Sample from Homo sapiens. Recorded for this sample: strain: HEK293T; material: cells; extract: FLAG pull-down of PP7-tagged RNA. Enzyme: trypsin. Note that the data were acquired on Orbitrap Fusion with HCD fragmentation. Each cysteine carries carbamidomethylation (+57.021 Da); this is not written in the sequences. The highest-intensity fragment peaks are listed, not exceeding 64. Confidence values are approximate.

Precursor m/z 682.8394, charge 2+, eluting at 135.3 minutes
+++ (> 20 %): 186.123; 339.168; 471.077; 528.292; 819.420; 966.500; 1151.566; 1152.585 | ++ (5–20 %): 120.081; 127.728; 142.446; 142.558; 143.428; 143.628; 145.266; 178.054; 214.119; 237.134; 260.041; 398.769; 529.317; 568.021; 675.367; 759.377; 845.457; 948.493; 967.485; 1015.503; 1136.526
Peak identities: {"528.29": "y4", "675.37": "y5", "819.42": "y7", "966.50": "y8", "1151.57": "y10", "214.12": "b2", "948.49": "y8-H2O", "186.12": "a2", "120.08": "immonium F"}
Candidate sequences:
1. NVGQFSGFPFEK[Label:13C(6)15N(2)] (prob. 0.85)
2. something else (prob. 0.15)
Modified residues: a heavy SILAC label on K12
Share of listed intensity explained: 52%
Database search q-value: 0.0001
Taxon: Homo sapiens
Measured neutral mass: 1363.664 Da
Stretches of unproven order: N1-V2, G3-Q4, S6-G7, P9-K12